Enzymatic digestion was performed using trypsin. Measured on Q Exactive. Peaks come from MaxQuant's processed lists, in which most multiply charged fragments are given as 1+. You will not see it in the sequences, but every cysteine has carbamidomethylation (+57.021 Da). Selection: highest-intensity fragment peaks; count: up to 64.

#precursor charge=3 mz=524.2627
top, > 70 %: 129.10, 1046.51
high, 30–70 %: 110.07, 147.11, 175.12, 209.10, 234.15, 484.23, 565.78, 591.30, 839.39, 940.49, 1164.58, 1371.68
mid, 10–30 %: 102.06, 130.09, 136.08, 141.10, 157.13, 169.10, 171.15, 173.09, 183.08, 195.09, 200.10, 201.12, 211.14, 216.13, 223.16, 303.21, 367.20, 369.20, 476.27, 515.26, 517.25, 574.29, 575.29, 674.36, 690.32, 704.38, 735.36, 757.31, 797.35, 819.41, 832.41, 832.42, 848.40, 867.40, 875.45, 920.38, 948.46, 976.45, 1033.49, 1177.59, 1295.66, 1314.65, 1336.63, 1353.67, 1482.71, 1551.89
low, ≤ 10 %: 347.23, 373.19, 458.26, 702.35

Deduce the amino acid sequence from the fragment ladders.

The neutral mass calculated from the precursor m/z 524.2627 and charge 3+ is 1569.766 Da.

From the C-terminus, the y series, with water plus one proton (19.018) as its origin:
y1 147.11: +128.09 = K
y2 234.15: +87.04 = S
y3 347.23: +113.08 = L/I
y4 476.27: +129.04 = E
y5 591.30: +115.03 = D
y6 704.38: +113.08 = L/I
y7 819.41: +115.03 = D
y8 948.46: +129.05 = E
y10 1177.59: +229.13 = perhaps K + T (order unknown)
y11 1314.65: +137.06 = H
y12 1371.68: +57.03 = G
The whole peptide (MH+) lies 199.09 above the last y ion, matching perhaps A + Q (order unknown)

b series, N-terminal end first, starting from the mass of a proton (1.007):
b2 200.10: +199.09 = perhaps A + Q (order unknown)
b ion 867.40: +667.30 = a stretch that the mass alone does not identify

Sequence with mass gaps: [199.09 Da]GH[229.13 Da]EDLDELSK. I and L are not distinguished.

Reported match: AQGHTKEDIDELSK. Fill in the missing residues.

Gap 199.09 -> AQ (199.096)
Gap 229.13 -> TK (229.143)
Peptide mass: 1569.763 Da (calculated).

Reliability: 99%
Explained peaks:
147.11 y1
234.15 y2
347.23 y3
476.27 y4
591.30 y5
704.38 y6
819.41 y7
948.46 y8
1177.59 y10
1314.65 y11
1371.68 y12
200.10 b2
867.40 b8
129.10 y1-H2O
130.09 y1-NH3
216.13 y2-H2O
1353.67 y12-H2O
1482.71 y13-NH3
183.08 b2-NH3
102.06 E immonium
110.07 H immonium